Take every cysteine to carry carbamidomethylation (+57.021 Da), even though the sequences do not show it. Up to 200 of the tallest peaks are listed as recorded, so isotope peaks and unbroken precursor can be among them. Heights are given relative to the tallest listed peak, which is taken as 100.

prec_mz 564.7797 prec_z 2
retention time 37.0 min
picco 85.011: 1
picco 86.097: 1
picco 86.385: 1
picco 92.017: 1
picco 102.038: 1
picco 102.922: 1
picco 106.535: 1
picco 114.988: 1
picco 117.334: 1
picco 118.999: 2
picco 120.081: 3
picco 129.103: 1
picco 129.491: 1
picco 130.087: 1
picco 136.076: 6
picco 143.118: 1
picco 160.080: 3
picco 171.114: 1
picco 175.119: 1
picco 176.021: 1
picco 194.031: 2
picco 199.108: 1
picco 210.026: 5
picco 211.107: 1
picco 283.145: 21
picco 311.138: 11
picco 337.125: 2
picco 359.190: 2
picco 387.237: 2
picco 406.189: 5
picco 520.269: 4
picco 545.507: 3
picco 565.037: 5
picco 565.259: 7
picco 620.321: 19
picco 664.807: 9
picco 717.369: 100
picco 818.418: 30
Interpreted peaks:
175.119	y1
406.189	y3
620.321	y5
717.369	y6
359.190	y6++
818.418	y7
311.138	b2
283.145	a2
171.114	internal TP-CO
199.108	internal TP
86.097	Imm-L/I
120.081	Imm-F
136.076	Imm-Y
Best hit: FYTPTICAR
Reliability: high, 99%
Competing matches: -
Mods: only the fixed ones
Calculated monoisotopic mass: 1127.5434 Da
Precursor mass error: +1.3 ppm
Explained intensity: 80%
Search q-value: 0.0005
Residues whose order the peaks leave open: F1-Y2, T5-I6, C7-A8

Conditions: enzyme=trypsin. The mass spectrometer used for acquisition was Q Exactive.